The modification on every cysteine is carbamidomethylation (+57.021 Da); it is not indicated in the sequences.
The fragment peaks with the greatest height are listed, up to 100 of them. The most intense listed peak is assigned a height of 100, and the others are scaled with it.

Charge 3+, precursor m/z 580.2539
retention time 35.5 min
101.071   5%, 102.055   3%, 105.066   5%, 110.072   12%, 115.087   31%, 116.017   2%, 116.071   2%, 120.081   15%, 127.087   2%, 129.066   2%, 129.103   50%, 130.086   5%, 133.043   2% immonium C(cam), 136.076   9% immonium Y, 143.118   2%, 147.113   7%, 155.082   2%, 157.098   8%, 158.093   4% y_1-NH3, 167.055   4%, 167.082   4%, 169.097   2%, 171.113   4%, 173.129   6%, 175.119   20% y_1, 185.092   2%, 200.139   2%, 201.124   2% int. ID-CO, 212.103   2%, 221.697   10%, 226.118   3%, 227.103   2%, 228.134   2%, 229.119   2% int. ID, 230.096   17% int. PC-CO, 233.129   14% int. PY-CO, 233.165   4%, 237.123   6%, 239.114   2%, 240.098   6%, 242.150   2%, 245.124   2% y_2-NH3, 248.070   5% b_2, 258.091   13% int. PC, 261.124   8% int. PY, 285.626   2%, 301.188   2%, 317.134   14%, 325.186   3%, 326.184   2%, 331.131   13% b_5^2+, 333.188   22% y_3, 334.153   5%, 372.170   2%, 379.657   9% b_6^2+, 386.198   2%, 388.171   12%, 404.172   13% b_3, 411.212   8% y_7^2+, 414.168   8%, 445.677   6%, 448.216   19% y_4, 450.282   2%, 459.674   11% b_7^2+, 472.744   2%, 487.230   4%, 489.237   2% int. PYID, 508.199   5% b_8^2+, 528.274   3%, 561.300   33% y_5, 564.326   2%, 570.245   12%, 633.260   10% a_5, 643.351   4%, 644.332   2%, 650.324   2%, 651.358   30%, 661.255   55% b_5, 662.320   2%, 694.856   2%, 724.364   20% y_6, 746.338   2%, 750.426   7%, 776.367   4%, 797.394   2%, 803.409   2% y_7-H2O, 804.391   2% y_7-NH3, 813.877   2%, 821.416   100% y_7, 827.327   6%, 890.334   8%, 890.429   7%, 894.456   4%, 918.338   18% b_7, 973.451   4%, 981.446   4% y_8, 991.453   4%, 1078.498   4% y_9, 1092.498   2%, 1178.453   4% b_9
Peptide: SCRPCPCPYIDASR, 99%
Mods: only the fixed ones | Formula: C70H111N23O23S3 | Intensity explained: 53% | Protein match: Basement membrane-specific heparan sulfate proteoglycan core protein (HSPG2, P98160) | Location: 810-823 | Protein's organism: Homo sapiens | Measured neutral mass: 1737.740 Da

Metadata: Sampled organism(s): Homo sapiens. Conditions of this sample: material: bladder tissue; method: LC-MS/MS, Q Exactive HF. The technique used to fragment the peptides was HCD.